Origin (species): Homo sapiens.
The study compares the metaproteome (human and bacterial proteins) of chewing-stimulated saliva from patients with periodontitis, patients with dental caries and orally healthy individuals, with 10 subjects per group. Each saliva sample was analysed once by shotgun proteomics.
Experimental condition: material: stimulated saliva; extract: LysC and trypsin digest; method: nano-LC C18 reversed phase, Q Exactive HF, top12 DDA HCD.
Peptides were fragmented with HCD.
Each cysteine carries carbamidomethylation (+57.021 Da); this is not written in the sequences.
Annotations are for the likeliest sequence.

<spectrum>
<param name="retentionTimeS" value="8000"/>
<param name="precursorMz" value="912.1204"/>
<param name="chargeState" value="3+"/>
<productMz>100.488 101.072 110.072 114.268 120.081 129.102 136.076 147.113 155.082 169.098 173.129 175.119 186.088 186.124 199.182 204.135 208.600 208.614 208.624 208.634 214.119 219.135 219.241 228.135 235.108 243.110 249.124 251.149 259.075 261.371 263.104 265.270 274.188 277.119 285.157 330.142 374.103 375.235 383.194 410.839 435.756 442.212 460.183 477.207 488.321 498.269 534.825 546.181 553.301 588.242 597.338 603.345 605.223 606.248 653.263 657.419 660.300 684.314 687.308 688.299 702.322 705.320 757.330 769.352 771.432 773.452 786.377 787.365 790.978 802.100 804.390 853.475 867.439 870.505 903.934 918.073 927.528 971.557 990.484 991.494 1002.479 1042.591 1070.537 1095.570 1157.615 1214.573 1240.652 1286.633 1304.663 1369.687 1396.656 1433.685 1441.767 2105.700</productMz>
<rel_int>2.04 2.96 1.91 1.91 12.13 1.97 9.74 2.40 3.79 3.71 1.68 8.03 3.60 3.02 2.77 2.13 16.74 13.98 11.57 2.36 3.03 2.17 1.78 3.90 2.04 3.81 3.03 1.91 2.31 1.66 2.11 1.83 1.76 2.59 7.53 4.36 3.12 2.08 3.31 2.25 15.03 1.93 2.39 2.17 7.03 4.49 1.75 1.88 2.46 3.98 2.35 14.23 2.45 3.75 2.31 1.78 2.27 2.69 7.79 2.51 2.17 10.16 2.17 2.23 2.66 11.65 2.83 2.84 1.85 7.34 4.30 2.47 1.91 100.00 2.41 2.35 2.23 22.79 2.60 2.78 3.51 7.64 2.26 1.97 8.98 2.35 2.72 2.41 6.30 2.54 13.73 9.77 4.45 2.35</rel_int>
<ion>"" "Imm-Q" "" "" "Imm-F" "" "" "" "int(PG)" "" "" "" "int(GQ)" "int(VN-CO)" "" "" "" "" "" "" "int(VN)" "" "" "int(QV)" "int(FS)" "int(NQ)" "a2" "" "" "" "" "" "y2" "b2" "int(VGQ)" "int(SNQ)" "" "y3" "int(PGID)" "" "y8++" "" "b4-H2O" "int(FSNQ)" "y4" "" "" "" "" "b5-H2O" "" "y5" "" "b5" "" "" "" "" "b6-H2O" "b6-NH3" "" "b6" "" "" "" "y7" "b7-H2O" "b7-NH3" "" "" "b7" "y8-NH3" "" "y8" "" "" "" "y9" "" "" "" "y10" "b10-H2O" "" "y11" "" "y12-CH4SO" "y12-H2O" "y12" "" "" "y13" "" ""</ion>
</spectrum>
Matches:
* EFSNQVVGQVNVEM(+15.99)DATPGIDLTRV	99%
Molecular formula: C116H188N32O42S | Calculated mass: 2733.3280 Da | Protein: Keratin, type I cytoskeletal 13 (KRT13, P13646) | Location: 249-273 | Taxon: Homo sapiens